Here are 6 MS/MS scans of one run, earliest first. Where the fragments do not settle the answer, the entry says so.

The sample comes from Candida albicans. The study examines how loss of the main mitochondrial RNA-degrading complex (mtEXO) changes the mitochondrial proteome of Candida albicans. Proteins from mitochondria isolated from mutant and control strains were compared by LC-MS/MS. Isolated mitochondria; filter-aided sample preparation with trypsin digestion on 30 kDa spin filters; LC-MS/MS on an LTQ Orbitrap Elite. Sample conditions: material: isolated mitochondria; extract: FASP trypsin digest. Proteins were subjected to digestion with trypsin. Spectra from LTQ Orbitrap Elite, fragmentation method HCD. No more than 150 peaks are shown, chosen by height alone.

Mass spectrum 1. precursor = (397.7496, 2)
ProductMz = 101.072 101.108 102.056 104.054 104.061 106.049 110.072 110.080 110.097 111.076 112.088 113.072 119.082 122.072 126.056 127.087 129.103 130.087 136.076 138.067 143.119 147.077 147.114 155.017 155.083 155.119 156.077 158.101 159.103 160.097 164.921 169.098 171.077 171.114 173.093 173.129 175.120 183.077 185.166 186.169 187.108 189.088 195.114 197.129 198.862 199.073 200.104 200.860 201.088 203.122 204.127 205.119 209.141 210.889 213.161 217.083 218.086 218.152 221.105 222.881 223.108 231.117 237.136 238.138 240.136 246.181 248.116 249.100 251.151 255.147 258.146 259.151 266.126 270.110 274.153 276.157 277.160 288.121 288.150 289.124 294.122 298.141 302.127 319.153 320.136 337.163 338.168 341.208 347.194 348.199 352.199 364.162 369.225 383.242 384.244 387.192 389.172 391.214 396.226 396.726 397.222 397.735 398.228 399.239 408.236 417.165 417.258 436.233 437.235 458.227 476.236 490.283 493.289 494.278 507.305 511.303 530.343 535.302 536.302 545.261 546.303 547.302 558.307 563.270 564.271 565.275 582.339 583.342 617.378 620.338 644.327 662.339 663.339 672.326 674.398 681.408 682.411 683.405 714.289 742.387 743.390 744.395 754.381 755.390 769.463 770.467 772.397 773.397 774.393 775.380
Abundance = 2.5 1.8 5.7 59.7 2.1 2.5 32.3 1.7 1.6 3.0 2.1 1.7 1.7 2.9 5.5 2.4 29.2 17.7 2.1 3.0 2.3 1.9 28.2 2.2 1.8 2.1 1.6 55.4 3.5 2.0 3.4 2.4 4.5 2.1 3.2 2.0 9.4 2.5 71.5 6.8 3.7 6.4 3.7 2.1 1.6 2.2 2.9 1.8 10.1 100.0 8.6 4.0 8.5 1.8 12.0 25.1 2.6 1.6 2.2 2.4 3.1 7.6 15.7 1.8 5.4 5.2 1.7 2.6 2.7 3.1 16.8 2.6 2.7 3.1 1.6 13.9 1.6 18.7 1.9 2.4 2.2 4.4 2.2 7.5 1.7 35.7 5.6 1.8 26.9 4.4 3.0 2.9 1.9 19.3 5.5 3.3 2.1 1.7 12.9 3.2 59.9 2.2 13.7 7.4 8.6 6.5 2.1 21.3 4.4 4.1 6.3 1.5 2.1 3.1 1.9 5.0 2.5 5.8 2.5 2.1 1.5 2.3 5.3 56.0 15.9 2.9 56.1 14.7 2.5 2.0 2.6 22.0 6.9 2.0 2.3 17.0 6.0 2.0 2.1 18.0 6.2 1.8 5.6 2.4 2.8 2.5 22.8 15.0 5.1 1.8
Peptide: LVAQHVK [95%]
Elemental formula: C36H63N11O9
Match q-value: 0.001
Assigned peaks: 101.072 Imm-Q | 101.108 Imm-K | 110.072 Imm-H | 111.076 Imm-H+i | 129.103 y1-H2O | 130.087 y1-NH3 | 147.114 y1 | 185.166 a2 | 186.169 a2+i | 213.161 b2 | 246.181 y2 | 337.163 internal-AQH | 338.168 internal-AQH+i | 341.208 y6(2+) | 383.242 y3 | 384.244 y3+i | 436.233 internal-VAQH | 437.235 internal-VAQH+i | 493.289 y4-H2O | 494.278 y4-NH3 | 511.303 y4 | 582.339 y5 | 583.342 y5+i | 681.408 y6 | 682.411 y6+i
Likely interfering peptide: MVSEAEK, 2+, precursor 397.19. Ions: 231.117 b2 | 276.157 y2 | 347.194 y3 | 476.236 y4 | 563.270 y5 | 662.339 y6

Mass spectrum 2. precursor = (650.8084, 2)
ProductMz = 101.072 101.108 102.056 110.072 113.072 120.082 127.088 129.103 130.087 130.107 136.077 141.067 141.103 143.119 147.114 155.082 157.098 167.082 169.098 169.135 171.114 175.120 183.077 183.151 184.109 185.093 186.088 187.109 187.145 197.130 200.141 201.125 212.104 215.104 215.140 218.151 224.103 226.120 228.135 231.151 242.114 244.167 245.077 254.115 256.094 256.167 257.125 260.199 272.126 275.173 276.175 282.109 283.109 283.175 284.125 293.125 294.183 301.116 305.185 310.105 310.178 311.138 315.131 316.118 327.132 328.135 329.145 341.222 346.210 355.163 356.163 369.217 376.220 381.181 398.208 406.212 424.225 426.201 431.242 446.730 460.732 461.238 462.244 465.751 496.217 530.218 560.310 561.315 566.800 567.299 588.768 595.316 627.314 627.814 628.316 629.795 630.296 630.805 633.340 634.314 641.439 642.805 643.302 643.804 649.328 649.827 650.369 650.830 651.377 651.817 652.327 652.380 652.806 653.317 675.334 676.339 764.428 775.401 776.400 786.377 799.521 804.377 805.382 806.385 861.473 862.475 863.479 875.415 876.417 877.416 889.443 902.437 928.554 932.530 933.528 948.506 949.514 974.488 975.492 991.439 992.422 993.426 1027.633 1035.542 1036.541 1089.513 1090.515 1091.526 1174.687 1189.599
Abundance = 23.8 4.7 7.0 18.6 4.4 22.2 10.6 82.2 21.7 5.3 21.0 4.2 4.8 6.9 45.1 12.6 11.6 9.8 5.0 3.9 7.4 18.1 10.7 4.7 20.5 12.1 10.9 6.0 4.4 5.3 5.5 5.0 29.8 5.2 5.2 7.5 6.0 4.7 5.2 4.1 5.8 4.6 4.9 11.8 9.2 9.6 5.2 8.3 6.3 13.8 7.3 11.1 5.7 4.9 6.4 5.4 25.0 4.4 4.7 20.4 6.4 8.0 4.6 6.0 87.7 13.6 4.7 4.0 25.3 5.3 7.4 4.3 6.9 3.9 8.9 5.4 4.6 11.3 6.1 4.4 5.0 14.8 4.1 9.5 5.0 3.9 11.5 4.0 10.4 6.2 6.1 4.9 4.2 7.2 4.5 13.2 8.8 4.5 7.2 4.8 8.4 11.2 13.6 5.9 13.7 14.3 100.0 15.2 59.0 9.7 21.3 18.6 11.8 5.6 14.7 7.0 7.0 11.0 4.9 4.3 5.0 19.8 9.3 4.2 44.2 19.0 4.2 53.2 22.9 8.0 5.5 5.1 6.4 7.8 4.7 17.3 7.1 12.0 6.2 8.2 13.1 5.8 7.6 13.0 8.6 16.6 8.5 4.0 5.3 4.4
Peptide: unidentified

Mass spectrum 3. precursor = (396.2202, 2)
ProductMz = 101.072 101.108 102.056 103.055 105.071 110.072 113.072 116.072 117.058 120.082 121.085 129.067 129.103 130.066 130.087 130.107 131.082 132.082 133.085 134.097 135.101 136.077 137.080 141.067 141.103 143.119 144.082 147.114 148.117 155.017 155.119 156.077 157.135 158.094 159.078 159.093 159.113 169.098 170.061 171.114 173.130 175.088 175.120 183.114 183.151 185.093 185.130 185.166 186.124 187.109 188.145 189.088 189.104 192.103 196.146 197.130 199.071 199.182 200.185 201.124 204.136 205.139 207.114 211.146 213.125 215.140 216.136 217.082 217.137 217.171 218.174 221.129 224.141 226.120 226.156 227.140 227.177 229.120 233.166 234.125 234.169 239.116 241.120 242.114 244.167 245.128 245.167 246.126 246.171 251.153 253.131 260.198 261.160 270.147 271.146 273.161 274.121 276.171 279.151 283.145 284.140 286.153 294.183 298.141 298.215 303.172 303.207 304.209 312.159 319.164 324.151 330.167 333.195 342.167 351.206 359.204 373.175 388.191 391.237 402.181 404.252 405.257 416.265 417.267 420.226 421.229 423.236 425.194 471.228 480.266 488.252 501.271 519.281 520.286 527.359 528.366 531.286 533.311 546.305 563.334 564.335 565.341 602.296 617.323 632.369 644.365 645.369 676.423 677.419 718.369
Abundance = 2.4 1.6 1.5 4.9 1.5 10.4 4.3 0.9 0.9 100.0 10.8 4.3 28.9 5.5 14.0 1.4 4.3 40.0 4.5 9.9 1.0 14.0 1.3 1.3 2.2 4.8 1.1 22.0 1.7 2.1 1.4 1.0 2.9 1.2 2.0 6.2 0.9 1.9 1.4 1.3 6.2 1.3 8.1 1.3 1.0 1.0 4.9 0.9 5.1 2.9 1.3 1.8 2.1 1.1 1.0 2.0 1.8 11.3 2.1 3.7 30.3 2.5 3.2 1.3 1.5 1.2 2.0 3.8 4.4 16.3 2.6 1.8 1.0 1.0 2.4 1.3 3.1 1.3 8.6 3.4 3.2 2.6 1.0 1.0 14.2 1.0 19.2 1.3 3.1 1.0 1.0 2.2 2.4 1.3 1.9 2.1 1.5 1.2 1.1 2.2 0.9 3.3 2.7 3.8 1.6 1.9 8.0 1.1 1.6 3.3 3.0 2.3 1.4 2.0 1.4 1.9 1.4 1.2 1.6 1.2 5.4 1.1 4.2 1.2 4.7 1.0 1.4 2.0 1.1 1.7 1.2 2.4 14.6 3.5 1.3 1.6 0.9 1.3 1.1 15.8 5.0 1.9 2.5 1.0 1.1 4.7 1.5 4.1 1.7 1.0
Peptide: unknown

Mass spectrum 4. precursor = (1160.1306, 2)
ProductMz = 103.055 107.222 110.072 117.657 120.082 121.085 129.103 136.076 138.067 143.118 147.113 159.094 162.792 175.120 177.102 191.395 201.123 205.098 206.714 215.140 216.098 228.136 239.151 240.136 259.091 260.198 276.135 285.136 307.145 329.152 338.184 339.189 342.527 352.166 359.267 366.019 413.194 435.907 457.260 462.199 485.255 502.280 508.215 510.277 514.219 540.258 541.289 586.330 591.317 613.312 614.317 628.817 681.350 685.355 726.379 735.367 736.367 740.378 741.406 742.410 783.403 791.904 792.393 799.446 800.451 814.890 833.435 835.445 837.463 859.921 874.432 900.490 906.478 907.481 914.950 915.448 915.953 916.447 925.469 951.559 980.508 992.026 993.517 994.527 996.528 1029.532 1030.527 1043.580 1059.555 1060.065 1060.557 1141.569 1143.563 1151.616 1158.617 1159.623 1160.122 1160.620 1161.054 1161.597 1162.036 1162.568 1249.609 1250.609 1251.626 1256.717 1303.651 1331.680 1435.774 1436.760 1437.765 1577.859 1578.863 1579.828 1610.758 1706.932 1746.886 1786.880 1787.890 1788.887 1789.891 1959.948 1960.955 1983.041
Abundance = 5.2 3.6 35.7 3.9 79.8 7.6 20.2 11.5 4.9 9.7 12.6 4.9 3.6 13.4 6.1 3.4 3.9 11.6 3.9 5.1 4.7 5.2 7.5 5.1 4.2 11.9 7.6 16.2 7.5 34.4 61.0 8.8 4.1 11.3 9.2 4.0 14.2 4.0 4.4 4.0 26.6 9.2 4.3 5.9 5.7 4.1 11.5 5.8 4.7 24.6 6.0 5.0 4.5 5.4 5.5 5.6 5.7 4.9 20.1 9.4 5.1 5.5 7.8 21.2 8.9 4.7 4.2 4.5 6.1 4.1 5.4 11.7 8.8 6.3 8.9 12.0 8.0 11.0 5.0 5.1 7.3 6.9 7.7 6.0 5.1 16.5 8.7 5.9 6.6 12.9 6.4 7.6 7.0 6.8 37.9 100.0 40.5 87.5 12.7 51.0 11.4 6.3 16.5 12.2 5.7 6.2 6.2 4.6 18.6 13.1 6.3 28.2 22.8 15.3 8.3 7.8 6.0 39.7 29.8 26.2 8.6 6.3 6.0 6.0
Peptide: unknown
Seems to contain ions of: TVHFQKPSAEEITNYTLVLK, 2+, precursor 1159.63. Ions: 147.113 y1 | 201.123 b2 | 260.198 y2 | 338.184 b3 | 359.267 y3 | 613.312 b5 | 741.406 b6 | 996.528 b9

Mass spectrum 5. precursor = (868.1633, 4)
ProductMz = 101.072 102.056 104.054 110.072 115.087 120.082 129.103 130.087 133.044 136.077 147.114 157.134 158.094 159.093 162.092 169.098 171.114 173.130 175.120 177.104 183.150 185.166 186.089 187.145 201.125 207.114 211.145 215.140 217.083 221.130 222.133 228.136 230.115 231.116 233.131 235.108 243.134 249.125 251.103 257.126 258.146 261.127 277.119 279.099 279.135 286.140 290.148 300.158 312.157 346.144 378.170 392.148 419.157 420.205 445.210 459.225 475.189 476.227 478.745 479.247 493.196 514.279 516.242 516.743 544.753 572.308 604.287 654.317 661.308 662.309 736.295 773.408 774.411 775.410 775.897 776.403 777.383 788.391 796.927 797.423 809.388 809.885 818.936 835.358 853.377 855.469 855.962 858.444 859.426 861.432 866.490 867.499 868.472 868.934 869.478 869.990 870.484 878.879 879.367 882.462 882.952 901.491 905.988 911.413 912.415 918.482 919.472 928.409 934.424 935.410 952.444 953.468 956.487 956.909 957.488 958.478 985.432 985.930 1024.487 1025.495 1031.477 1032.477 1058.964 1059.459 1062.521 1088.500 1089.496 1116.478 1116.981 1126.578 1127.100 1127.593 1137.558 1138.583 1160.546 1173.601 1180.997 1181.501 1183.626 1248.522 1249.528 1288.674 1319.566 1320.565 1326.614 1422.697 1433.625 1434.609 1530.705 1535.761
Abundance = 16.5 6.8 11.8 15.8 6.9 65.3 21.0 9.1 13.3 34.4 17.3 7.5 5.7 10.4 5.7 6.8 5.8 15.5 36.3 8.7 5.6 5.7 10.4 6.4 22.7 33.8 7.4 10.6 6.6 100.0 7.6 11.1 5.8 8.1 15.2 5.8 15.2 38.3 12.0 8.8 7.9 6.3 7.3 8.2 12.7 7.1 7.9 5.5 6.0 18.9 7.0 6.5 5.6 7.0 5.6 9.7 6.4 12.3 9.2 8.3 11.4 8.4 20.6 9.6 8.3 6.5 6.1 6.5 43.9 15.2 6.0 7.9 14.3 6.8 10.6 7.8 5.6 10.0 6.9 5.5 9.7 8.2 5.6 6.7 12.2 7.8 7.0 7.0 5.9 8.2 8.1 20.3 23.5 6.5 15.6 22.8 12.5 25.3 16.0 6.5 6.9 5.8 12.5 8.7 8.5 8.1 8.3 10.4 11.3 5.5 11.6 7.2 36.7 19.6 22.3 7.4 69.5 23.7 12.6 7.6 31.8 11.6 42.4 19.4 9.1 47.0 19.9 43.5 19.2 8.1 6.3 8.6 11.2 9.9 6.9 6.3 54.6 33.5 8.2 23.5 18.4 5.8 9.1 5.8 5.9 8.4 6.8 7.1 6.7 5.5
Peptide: no peptide assigned

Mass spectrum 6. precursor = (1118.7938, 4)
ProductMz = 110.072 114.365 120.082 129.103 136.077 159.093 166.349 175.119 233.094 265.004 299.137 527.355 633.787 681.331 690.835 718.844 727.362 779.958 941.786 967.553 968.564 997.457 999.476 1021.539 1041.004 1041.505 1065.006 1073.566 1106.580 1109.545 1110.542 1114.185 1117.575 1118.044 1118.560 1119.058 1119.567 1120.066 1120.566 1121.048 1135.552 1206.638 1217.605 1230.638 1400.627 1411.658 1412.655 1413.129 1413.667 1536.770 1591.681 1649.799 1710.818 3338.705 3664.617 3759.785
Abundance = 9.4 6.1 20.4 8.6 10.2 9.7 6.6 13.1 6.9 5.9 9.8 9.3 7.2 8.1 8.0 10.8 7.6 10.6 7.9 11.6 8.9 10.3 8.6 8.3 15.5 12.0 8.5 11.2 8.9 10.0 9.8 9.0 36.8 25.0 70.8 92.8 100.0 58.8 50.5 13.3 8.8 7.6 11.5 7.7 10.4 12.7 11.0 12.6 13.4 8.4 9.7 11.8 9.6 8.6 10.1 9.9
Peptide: unknown